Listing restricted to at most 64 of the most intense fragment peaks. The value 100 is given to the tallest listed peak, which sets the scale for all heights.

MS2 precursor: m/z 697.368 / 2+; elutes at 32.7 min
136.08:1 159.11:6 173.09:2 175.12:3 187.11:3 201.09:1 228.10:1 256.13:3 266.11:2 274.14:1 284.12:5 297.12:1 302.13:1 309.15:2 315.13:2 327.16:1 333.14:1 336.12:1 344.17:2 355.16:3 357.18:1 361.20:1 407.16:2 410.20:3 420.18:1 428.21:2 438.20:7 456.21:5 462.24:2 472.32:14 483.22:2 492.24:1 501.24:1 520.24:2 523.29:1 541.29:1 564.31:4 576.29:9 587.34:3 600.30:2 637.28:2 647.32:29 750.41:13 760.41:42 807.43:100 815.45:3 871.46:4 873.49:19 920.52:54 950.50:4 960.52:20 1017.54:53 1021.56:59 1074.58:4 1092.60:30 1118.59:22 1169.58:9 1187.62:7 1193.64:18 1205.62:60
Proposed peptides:
1. EATATIGYDAILR [firm]
Mods: none | Elemental formula: C61H100N16O21 | Bond coverage: 9 of 12 | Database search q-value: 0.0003 | Protein match: Mitochondrial import receptor subunit TOM40 (PPAR00522_LOCUS12529, A0A7S0V429) | Protein positions: 256-268 | Observed mass: 1392.721 Da | Stretches of unproven order: E1-A2, A10-L12
Marked peaks:
136.08 1 Y immonium
159.11 6 ?
173.09 2 a2
175.12 3 y1
187.11 3 ?
201.09 1 b2
228.10 1 ?
256.13 3 ?
266.11 2 ?
274.14 1 a3
284.12 5 b3-18
297.12 1 ?
302.13 1 b3
309.15 2 ?
315.13 2 ?
327.16 1 ?
333.14 1 ?
336.12 1 int(GYD)
344.17 2 ?
355.16 3 b4-18
357.18 1 ?
361.20 1 ?
407.16 2 int(GYDA)
410.20 3 ?
420.18 1 ?
428.21 2 ?
438.20 7 ?
456.21 5 b5-18
462.24 2 ?
472.32 14 y4
483.22 2 ?
492.24 1 ?
501.24 1 ?
520.24 2 ?
523.29 1 ?
541.29 1 ?
564.31 4 ?
576.29 9 ?
587.34 3 y5
600.30 2 ?
637.28 2 ?
647.32 29 ?
750.41 13 y6
760.41 42 ?
807.43 100 y7
815.45 3 ?
871.46 4 ?
873.49 19 ?
920.52 54 y8
950.50 4 ?
960.52 20 ?
1017.54 53 ?
1021.56 59 y9
1074.58 4 y10-18
1092.60 30 y10
1118.59 22 ?
1169.58 9 ?
1187.62 7 ?
1193.64 18 y11
1205.62 60 ?

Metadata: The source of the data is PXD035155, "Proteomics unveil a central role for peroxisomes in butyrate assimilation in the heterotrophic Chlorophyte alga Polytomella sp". The material is from Polytomella sp. SAG 198.80. Experimental condition: strain: SAG 198.80; material: cells; medium: HBP medium with butyrate (1 gC/L); time: exponential growth phase. Proteins were proteolysed with trypsin. Instrument | Q Exactive HF.